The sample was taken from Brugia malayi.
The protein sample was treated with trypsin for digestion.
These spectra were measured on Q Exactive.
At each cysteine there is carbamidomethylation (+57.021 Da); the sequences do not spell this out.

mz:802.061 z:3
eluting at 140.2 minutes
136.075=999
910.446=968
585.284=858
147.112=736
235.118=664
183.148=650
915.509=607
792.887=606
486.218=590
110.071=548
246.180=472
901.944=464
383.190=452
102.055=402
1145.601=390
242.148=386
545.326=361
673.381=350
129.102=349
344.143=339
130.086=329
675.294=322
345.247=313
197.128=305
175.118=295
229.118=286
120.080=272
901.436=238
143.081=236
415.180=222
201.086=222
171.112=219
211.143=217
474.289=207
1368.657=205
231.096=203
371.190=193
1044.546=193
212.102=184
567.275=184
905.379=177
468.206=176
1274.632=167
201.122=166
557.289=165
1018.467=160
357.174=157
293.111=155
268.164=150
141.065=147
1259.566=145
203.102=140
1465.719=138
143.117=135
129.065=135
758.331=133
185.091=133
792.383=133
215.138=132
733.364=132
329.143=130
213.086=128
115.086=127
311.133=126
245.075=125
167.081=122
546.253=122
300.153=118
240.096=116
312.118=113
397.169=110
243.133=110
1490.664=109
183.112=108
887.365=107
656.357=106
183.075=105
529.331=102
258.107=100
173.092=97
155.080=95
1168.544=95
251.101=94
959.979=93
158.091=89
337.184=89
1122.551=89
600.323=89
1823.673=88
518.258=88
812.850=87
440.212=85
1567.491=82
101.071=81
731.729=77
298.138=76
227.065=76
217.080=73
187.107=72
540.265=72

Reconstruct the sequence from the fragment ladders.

The precursor is at m/z 802.061, its charge is 3+, and its neutral mass is 2403.161 Da.

Take water plus a proton (19.018) as the start and read the y series from the C-terminus:
y1 147.112: +128.094 = K
y2 246.180: +99.068 = V
y3 345.247: +99.067 = V
y4 474.289: +129.042 = E
y5 545.326: +71.037 = A
y6 673.381: +128.055 = Q
y8 915.509: +242.128 = a mass that would fit E + L/I, or K + N
y9 1044.546: +129.037 = E
y10 1145.601: +101.055 = T
y11 1274.632: +129.031 = E
Subtract the last y ion from the whole peptide (MH+): 1129.54 = a stretch of undetermined residues

From the N-terminus, the b series, with one proton (1.007) as its origin:
b2 143.081: +142.074 = possibly A + A
b3 242.148: +99.067 = V
b4 371.190: +129.042 = E
b5 486.218: +115.028 = D
b6 585.284: +99.066 = V
b? 1259.566: +674.282 = a stretch of undetermined residues

The complement of y 1274.632 lies 545.26 from b 585.284: a stretch of undetermined residues

Partial sequence: <142.074>VEDV<545.26>ETE<242.128>QAEVVK.

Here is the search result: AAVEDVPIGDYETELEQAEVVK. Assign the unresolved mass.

The gap of 142.074 is AA, calculated 142.074.
The gap of 545.26 is PIGDY, calculated 545.249.
The gap of 242.128 is LE, calculated 242.127.
Peptide mass: 2403.169 Da (calculated).

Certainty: 0.99
Assigned peaks:
136.075	immonium Y
910.446	y16++
585.284	b6
147.112	y1
183.148	int PI-CO
915.509	y8
486.218	b5
246.180	y2
901.944	y16-H2O++ M+1
383.190	int PIGD
102.055	immonium E
1145.601	y10
242.148	b3
545.326	y5
673.381	y6
129.102	y1-H2O
344.143	int VED
130.086	y1-NH3
675.294	int PIGDYE
345.247	y3
197.128	int VP
229.118	int VE
901.436	y16-H2O++
143.081	b2
415.180	int AVED
201.086	int AE
171.112	int AV
211.143	int PI
474.289	y4
231.096	int ET
371.190	b4
1044.546	y9
567.275	b6-H2O
468.206	b5-H2O
1274.632	y11
201.122	int VE-CO
557.289	a6
293.111	int YE
268.164	int PIG
1259.566	b12
203.102	int ET-CO
143.117	int AV-CO
215.138	int EL-CO
329.143	int EQA
213.086	int ET-H2O
115.086	a2
311.133	int EQA-H2O
245.075	int ED
546.253	int PIGDY
300.153	int AVE
240.096	int EQ-H2O
243.133	int EL
656.357	y6-NH3
183.075	int AE-H2O
258.107	int EQ
173.092	int AE-CO
959.979	y17++
1122.551	y20-H2O++
101.071	immonium Q
227.065	int ED-H2O
217.080	int ED-CO